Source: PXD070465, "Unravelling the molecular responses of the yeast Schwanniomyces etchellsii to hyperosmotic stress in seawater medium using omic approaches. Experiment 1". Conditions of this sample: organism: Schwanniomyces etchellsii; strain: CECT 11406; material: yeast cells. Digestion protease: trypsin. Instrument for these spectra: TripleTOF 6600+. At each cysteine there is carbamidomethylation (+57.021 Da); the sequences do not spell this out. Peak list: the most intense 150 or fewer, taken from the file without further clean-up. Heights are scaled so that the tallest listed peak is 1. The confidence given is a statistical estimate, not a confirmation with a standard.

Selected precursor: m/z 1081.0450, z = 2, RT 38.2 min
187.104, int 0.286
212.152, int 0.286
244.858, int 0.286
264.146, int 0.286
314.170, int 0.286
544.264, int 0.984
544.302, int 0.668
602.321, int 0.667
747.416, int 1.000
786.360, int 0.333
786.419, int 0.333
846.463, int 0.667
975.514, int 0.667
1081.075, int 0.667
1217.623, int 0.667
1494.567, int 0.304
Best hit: GMIELLSEANQEVPDFLQK [toss-up]
Observed mass: 2160.075 Da
Explained peaks:
747.416  y6
846.463  y7
975.514  y8
1217.623  y10